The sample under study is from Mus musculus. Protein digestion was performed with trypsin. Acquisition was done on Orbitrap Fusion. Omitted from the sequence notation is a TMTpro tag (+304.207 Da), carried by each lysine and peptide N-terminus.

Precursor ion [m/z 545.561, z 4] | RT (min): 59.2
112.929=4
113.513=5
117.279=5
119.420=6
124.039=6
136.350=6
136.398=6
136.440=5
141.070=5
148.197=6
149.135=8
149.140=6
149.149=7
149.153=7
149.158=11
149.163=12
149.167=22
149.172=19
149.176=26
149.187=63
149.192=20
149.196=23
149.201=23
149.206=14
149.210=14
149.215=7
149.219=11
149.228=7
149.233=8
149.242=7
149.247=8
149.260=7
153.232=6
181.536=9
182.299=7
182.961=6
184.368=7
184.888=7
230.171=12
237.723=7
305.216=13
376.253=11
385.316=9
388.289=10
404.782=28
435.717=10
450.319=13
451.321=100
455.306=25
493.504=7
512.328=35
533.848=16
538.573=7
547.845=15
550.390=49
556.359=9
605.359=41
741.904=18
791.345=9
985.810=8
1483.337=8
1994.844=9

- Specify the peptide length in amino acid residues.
  Residues: 12.

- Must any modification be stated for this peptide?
  Yes, it bears oxidation on M10.

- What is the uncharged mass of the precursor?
  2178.215 Da, where the mass equals 4 times (m/z − 1.00728).

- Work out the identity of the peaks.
  - 451.321: y1 +K
- 550.390: y2 +V
- 376.253: b1 +A
- 404.782: b2(2+) +K
- 455.306: b3(2+) +T
- 512.328: b4(2+) +N
- 547.845: b5(2+) +A
- 605.359: b6(2+) +D
- 741.904: b9(2+) +TDG
- 305.216: tag ion

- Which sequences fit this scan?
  {"AKTNADTDGM(ox)VK": 0.99}